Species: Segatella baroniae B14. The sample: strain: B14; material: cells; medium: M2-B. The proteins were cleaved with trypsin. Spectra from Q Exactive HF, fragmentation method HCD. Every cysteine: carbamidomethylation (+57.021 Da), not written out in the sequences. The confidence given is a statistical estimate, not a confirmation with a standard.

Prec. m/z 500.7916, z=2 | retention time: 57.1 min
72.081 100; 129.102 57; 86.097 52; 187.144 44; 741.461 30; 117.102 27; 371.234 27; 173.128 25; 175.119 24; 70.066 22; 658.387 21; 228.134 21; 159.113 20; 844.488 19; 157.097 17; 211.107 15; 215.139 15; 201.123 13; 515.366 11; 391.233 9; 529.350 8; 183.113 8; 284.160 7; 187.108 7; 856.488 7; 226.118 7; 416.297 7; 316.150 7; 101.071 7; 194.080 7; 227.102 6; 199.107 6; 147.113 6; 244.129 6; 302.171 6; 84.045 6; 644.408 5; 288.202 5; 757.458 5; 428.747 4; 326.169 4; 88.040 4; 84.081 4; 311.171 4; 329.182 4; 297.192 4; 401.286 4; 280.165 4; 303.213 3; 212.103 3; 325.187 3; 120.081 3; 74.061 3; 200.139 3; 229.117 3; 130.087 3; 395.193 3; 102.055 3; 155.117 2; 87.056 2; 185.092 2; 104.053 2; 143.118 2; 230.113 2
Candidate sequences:
* GVSVEQIIR (0.99)
Formula: C43H77N13O14
Explained intensity: 53%
Backbone bonds with an ion: 7 of 8
Protein: Peptidase, M23/M37 family (PBR_0475, D8DZX8)
Protein positions: 295-303
Organism: Segatella baroniae
Measured neutral mass: 999.569 Da
Marked peaks:
175.119 → y1
288.202 → y2
401.286 → y3
529.350 → y4
658.387 → y5
757.458 → y6
844.488 → y7
157.097 → b2
244.129 → b3
226.118 → b3-H2O
325.187 → b4-H2O
129.102 → a2
159.113 → internal-VS-CO
187.108 → internal-VS
201.123 → internal-VE-CO
211.107 → internal-VE-H2O
229.117 → internal-VE
316.150 → internal-SVE
72.081 → imm V
84.045 → imm E-H2O
86.097 → imm L/I
101.071 → imm Q
102.055 → imm E